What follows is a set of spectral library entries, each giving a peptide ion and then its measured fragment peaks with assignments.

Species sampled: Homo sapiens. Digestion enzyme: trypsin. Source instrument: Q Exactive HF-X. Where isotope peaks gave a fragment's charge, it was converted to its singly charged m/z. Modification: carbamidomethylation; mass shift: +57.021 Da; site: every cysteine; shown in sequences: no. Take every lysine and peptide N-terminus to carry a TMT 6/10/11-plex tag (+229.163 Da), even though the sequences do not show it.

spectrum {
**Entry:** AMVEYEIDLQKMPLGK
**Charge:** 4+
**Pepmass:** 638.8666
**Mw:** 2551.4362
#Mass | intensity | label
102.055 | 14 | E immonium
110.071 | 9 | 
120.081 | 12 | 
136.076 | 46 | Y immonium
175.119 | 40 | 
230.171 | 100 | whole tag
301.208 | 8 | b1
315.260 | 13 | 
343.255 | 26 | 
376.277 | 10 | y1
386.261 | 7 | 
432.249 | 15 | b2
433.298 | 22 | y2
456.340 | 20 | 
486.326 | 9 | 
531.317 | 16 | b3
546.383 | 9 | y3
569.424 | 7 | 
611.360 | 9 | 
643.436 | 42 | y4
660.360 | 45 | b4
714.437 | 8 | int DLQK
823.424 | 17 | b5
952.467 | 23 | b6
1120.638 | 8 | 
1131.735 | 9 | y6
1180.578 | 7 | b8
1259.798 | 8 | y7
1276.768 | 75 | 
1277.307 | 55 | 
1372.878 | 10 | y8
1487.906 | 10 | y9
1984.188 | 10 | 
2005.253 | 15 | 
2097.270 | 10 | 
2210.355 | 10 | 
2323.441 | 7 | 
2378.461 | 14 | 
2395.478 | 28 | 
2397.486 | 42 | 
}
Est. probability: 99%

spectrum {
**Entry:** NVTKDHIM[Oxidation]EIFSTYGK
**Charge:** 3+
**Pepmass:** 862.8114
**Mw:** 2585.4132
#Mass | intensity | label
110.071 | 8 | H immonium
136.076 | 5 | Y immonium
156.123 | 6 | 
173.150 | 7 | 
230.171 | 65 | whole tag
344.214 | 14 | b1
376.276 | 14 | y1
415.287 | 6 | a2
433.298 | 26 | y2
443.283 | 7 | b2
545.278 | 6 | 
596.362 | 20 | y3
692.347 | 11 | 
697.410 | 16 | y4
784.442 | 24 | y5
792.417 | 6 | 
931.511 | 28 | y6
1016.616 | 100 | b5
1044.596 | 9 | y7
1125.681 | 26 | a6
1153.676 | 73 | b6
1238.766 | 33 | a7
1256.674 | 16 | y9-CH4SO
1266.760 | 29 | b7
1349.797 | 18 | b8-CH4SO
1413.795 | 6 | b8
1450.845 | 10 | 
1478.840 | 41 | b9-CH4SO
1506.818 | 6 | y11-CH4SO
1542.839 | 11 | b9
1563.932 | 8 | 
1591.926 | 12 | b10-CH4SO
1655.925 | 5 | b10
1738.993 | 6 | b11-CH4SO
2347.283 | 6 | 
2365.303 | 20 | 
2367.307 | 12 | 
2504.412 | 7 | 
2522.429 | 40 | 
2585.426 | 9 | 
}
Est. probability: 99%

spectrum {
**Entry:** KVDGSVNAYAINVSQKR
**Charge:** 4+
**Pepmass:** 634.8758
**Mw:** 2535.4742
#Mass | intensity | label
110.072 | 6 | 
136.076 | 9 | Y immonium
175.119 | 7 | y1
230.171 | 12 | whole tag
550.303 | 3 | 
559.435 | 4 | a1
587.430 | 4 | b1
658.503 | 4 | a2
730.444 | 4 | y4-NH3
747.470 | 3 | y4
797.381 | 3 | 
801.525 | 28 | b3
858.547 | 3 | b4
870.527 | 3 | 
896.451 | 3 | 
917.584 | 7 | a5
943.555 | 3 | y6-NH3
945.579 | 13 | b5
960.582 | 7 | y6
1016.654 | 6 | a6
1044.648 | 7 | b6
1073.667 | 6 | y7
1144.704 | 9 | y8
1158.692 | 27 | b7
1201.735 | 3 | a8
1229.729 | 30 | b8
1307.767 | 8 | y9
1364.797 | 3 | a9
1378.804 | 5 | y10
1392.793 | 13 | b9
1463.830 | 15 | b10
1492.848 | 7 | y11
1735.970 | 11 | y14
2209.227 | 3 | 
2222.237 | 7 | 
2226.252 | 5 | 
2363.345 | 11 | 
2379.363 | 51 | 
2518.466 | 10 | 
2536.489 | 100 | precursor
}
Est. probability: 99%

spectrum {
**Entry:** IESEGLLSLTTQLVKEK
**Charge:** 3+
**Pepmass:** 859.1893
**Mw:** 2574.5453
#Mass | intensity | label
101.071 | 8 | Q immonium
102.055 | 8 | E immonium
110.072 | 45 | 
120.081 | 21 | 
136.076 | 22 | 
159.092 | 35 | 
173.150 | 7 | 
175.119 | 15 | 
176.160 | 6 | 
187.072 | 5 | 
201.124 | 7 | 
230.171 | 100 | whole tag
246.157 | 5 | 
248.182 | 12 | 
315.260 | 13 | a1
343.255 | 15 | b1
376.277 | 27 | y1
448.277 | 7 | 
472.298 | 13 | b2
505.320 | 13 | y2
547.346 | 23 | 
684.406 | 40 | 
688.375 | 7 | b4
745.395 | 21 | b5
862.580 | 16 | y3
870.485 | 10 | 
961.649 | 11 | y4
971.565 | 15 | b7
1033.550 | 6 | 
1040.587 | 11 | b8-H2O
1058.597 | 13 | b8
1074.733 | 11 | y5
1303.839 | 10 | y7
1379.576 | 5 | 
1404.888 | 9 | y8
1605.010 | 7 | y10
2400.425 | 5 | 
2419.441 | 33 | 
2558.552 | 7 | 
2575.571 | 61 | precursor
}
Est. probability: 99%

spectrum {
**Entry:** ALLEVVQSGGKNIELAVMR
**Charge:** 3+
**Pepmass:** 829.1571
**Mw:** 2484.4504
#Mass | intensity | label
101.071 | 7 | Q immonium
110.072 | 11 | 
120.081 | 15 | 
136.076 | 16 | 
158.093 | 6 | y1-NH3
159.092 | 8 | 
173.150 | 7 | 
175.120 | 36 | y1
230.171 | 68 | whole tag
248.182 | 7 | 
273.213 | 14 | a1
289.134 | 7 | y2-NH3
301.208 | 32 | b1
358.266 | 6 | 
386.298 | 7 | a2
414.293 | 26 | b2
527.377 | 15 | b3
589.351 | 11 | y5
656.420 | 35 | b4
755.489 | 25 | b5
854.558 | 12 | b6
968.431 | 6 | 
1099.655 | 18 | 
1416.825 | 9 | y11
1443.808 | 7 | 
1503.855 | 13 | y12
1631.916 | 12 | y13
1654.996 | 7 | b12
1730.986 | 11 | y14
1897.123 | 13 | b14
1959.098 | 7 | y16
2072.181 | 7 | y17
2081.248 | 7 | b16
2265.199 | 10 | 
2312.324 | 8 | 
2329.345 | 26 | 
2331.350 | 14 | 
2422.325 | 19 | 
2468.450 | 7 | 
2485.468 | 100 | precursor
}
Est. probability: 99%

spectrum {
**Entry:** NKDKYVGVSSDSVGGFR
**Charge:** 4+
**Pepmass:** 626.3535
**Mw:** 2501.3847
#Mass | intensity | label
110.071 | 13 | 
120.081 | 25 | F immonium
133.086 | 10 | 
136.076 | 7 | Y immonium
175.119 | 29 | y1
225.043 | 11 | 
230.171 | 49 | whole tag
239.095 | 15 | 
295.104 | 6 | 
376.277 | 9 | 
391.924 | 6 | b4+++
419.205 | 6 | y4-NH3
436.231 | 33 | y4
446.279 | 11 | b5+++
473.329 | 10 | 
535.301 | 9 | y5
622.331 | 32 | y6
737.359 | 11 | y7
777.423 | 7 | 
816.500 | 28 | b3
824.392 | 6 | y8
911.423 | 18 | y9
1067.513 | 7 | y11
1096.583 | 7 | 
1252.778 | 10 | 
1308.824 | 16 | 
1407.896 | 21 | a6
1435.880 | 12 | 
1435.891 | 16 | b6
1492.912 | 53 | b7
1563.987 | 32 | a8
1591.980 | 12 | b8
1722.952 | 19 | 
1813.004 | 27 | 
1878.086 | 53 | 
1881.073 | 47 | b11
1967.103 | 20 | 
2346.272 | 100 | 
2484.382 | 10 | 
2502.395 | 65 | precursor
}
Est. probability: 99%